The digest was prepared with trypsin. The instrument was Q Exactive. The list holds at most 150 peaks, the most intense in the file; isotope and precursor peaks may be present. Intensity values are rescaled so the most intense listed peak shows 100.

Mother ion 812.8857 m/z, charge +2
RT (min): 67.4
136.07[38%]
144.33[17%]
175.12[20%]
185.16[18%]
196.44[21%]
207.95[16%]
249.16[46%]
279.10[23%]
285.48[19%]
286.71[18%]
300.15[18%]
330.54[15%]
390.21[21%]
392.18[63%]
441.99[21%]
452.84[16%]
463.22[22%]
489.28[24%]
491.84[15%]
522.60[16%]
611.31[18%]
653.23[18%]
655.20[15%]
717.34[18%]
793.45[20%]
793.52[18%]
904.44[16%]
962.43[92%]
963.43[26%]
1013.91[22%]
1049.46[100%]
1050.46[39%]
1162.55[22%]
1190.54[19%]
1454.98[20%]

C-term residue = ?
Arginine, R.

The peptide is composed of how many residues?
The peptide has 14 residues.

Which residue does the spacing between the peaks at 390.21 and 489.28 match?
A residue mass of 99.07, that of valine (V), matches the observed gap of 99.07.

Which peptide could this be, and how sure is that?
LYDALSPTC[Carbamidomethyl]DVTNR - 99%

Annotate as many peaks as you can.
175.12 y1, 390.21 y3, 489.28 y4, 962.43 y8, 1049.46 y9, 1162.55 y10, 392.18 b3, 463.22 b4, 249.16 a2, 279.10 int. YD, 300.15 int. DAL, 136.07 imm Y, 963.43 y8 13C, 1050.46 y9 13C

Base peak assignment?
Ion y9 is the peak at m/z 1049.46: the last 9 residues (SPTCDVTNR), charge 1+.

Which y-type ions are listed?
y1, y3, y4, y8, y9 and y10.

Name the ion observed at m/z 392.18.
The ion b3 gives the peak at m/z 392.18; it corresponds to the first 3 residues (LYD), charge 1+.